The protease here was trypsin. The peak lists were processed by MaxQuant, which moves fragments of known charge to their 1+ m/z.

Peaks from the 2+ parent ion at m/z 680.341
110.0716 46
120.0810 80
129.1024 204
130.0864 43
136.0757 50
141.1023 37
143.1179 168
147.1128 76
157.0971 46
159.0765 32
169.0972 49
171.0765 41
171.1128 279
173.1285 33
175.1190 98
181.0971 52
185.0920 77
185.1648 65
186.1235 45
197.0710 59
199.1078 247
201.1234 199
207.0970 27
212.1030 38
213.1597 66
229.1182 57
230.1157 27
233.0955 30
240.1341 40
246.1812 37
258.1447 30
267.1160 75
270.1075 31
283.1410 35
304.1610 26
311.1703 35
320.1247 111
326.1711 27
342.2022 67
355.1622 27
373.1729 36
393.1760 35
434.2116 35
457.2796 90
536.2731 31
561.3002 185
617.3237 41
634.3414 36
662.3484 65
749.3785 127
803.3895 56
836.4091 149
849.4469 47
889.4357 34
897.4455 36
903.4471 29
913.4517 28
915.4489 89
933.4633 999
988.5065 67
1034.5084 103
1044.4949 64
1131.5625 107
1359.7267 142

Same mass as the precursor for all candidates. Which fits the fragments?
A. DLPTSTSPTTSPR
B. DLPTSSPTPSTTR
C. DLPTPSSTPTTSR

Answer: C
Matches (b and y ions) = 7 for A, 8 for B and 10 for C.

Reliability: 99%
Peak annotations: 175.1190 y1 +R, 561.3002 y5, 662.3484 y6 +T, 749.3785 y7 +S, 836.4091 y8 +S, 933.4633 y9 +P, 1034.5084 y10 +T, 1131.5625 y11 +P, 229.1182 b2 +DL, 326.1711 b3 +P, 915.4489 y9-H2O, 201.1234 a2, 157.0971 internal PS-CO, 171.1128 internal PT-CO, 181.0971 internal PT-H2O, 185.0920 internal PS, 199.1078 internal PT, 373.1729 internal TPSS